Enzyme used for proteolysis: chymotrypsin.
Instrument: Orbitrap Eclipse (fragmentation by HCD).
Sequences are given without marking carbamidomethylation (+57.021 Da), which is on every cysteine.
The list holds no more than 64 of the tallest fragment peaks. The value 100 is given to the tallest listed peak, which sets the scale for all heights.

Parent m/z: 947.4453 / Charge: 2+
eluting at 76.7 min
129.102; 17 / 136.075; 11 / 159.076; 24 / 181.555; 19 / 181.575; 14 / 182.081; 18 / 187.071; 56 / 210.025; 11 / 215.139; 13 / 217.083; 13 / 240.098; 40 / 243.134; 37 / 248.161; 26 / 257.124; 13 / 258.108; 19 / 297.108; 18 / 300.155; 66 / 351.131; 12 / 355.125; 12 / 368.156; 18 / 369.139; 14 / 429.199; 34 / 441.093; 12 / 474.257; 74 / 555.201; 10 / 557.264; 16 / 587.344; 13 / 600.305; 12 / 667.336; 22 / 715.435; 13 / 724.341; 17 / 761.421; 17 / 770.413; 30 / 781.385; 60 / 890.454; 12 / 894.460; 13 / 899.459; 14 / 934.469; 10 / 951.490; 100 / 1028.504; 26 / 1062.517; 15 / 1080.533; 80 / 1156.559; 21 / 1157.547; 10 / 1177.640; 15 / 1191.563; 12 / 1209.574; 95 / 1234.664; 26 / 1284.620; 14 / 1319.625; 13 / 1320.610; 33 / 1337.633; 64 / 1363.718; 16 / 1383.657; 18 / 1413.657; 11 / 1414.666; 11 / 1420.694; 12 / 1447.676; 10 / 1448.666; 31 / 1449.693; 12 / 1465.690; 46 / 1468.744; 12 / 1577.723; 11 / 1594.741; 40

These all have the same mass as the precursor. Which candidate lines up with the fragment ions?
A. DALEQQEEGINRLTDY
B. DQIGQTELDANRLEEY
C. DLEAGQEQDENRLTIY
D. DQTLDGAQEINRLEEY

A, that is, DALEQQEEGINRLTDY. In terms of matched b and y ions, the counts are 15 for A, 1 for B, 3 for C and 1 for D.

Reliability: very strong, 99%
Identified fragments:
* 136.075 = immonium Y
* 159.076 = a2
* 182.081 = y1
* 187.071 = b2
* 215.139 = internal LT
* 217.083 = internal TD
* 240.098 = internal EQ-H2O
* 243.134 = internal LE
* 257.124 = internal QQ
* 258.108 = internal EQ
* 297.108 = y2
* 300.155 = b3
* 429.199 = b4
* 667.336 = y5
* 724.341 = y12-H2O(2+)
* 781.385 = y6
* 894.460 = y7
* 934.469 = y8-NH3
* 951.490 = y8
* 1062.517 = y9-H2O
* 1080.533 = y9
* 1191.563 = y10-H2O
* 1209.574 = y10
* 1319.625 = y11-H2O
* 1320.610 = y11-NH3
* 1337.633 = y11
* 1383.657 = b12
* 1447.676 = y12-H2O
* 1448.666 = y12-NH3
* 1465.690 = y12
* 1577.723 = y13-NH3
* 1594.741 = y13